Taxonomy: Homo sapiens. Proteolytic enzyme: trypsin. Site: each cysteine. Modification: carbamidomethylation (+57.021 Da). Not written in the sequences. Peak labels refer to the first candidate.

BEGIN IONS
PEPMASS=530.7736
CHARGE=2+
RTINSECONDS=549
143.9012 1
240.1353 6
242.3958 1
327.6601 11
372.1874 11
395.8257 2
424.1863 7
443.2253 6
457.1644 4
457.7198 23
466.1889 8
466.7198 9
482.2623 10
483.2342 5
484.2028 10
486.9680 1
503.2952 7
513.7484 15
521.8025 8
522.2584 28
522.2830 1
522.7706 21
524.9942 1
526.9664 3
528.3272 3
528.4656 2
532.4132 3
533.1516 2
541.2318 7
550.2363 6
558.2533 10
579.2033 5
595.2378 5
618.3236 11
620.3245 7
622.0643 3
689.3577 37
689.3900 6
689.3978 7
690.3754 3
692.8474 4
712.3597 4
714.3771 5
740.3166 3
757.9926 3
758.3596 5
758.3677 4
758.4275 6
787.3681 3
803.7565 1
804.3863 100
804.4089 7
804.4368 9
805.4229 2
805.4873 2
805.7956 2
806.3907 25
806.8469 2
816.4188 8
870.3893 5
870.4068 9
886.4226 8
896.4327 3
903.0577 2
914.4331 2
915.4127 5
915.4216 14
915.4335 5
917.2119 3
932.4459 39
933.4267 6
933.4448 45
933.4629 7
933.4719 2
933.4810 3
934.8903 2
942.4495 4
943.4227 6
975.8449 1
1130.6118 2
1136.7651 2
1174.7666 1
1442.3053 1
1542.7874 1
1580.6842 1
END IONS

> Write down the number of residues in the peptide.
9 residues.

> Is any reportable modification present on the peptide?
None to report.

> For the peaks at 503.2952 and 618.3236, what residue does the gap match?
Measured gap 115.0284 versus residue mass 115.0269: a match to aspartate (D).

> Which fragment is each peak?
b2-NH3 at 240.1353; b3 at 372.1874; b4 at 443.2253; y8-H2O 2+ at 457.7198; y8 2+ at 466.7198; y4 at 503.2952; precursor-NH3 2+ at 522.2584; b5-NH3 at 541.2318; b5 at 558.2533; y5 at 618.3236; y6 at 689.3577; b7 at 758.3677; y7-NH3 at 787.3681; y7 at 804.3863; b8 at 886.4226; y8-H2O at 914.4331; y8-NH3 at 915.4127; y8 at 932.4459; y8 M+1 at 933.4448

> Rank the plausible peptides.
* KQDADSLQR, 0.99

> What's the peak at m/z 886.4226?
The ion b8 gives the peak at m/z 886.4226; it corresponds to the first 8 residues (KQDADSLQ), charge 1+.

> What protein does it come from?
Farnesyl pyrophosphate synthase (FDPS, P14324), residues 142 to 150.

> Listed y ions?
y4, y5, y6, y7 and y8.

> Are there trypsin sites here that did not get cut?
1 found, after K1.